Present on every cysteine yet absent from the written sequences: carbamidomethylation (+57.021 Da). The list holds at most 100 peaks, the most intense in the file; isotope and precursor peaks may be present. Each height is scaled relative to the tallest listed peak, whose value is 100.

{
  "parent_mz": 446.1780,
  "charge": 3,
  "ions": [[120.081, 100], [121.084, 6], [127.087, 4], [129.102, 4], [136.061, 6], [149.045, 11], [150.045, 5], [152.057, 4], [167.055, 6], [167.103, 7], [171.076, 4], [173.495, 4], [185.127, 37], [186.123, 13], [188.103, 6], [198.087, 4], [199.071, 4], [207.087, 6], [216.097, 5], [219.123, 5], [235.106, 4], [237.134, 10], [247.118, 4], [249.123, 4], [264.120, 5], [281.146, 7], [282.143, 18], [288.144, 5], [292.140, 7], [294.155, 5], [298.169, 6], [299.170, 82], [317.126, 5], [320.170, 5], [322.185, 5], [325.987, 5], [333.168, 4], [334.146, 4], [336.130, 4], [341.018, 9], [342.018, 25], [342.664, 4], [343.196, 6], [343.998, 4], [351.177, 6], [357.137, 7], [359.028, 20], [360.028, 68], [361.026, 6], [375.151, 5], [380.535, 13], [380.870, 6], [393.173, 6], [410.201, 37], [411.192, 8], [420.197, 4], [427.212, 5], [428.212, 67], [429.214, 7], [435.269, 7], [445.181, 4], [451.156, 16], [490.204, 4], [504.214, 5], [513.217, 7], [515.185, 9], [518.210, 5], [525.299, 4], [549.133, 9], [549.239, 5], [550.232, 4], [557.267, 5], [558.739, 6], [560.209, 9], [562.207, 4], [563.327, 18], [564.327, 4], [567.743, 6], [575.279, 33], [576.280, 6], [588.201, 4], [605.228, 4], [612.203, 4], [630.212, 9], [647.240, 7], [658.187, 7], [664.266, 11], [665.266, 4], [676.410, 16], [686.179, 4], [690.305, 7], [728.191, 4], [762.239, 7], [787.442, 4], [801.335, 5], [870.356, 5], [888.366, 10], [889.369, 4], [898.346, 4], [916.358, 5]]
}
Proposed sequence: NVHS(+79.97)EDFENR(+10.01), probability 0.99
Mods: phosphorylation on S4 and a heavy SILAC label on R10; Chemical formula: C45[13C]6H76N13[15N]4O23P; Calculated monoisotopic mass: 1335.5120 Da; Error: +0.1 ppm; Share of listed intensity explained: 50%; From protein: Activity-dependent neuroprotector homeobox protein (ADNP, Q9H2P0)
Explained peaks:
* 185.127 = y1 +R(+10.01)
* 299.170 = y2 +N
* 428.212 = y3 +E
* 575.279 = y4 +F
* 288.144 = y4++
* 690.305 = y5 +D
* 562.207 = y8++ +HS(+79.97)E
* 351.177 = b3 +NVH
* 762.239 = b6 +S(+79.97)ED
* 282.143 = y2-NH3
* 410.201 = y3-H2O
* 557.267 = y4-H2O
* 801.335 = y6-H2O
* 888.366 = y7-H3PO4
* 513.217 = y8-H3PO4++
* 333.168 = b3-H2O
* 334.146 = b3-NH3
* 420.197 = b4-H3PO4
* 549.239 = b5-H3PO4
* 664.266 = b6-H3PO4
* 186.123 = a2
* 237.134 = int(VH)
* 549.133 = int(HS(+79.97)ED)
* 120.081 = Imm-F
* 121.084 = Imm-F iso1
* 429.214 = y3 iso1
* 576.280 = y4 iso1
* 665.266 = b6-H3PO4 iso1
* 889.369 = y7-H3PO4 iso1

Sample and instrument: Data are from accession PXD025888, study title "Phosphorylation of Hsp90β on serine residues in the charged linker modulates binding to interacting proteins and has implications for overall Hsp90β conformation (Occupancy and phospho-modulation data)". The material is from Homo sapiens. MS/MS acquired on Orbitrap Fusion.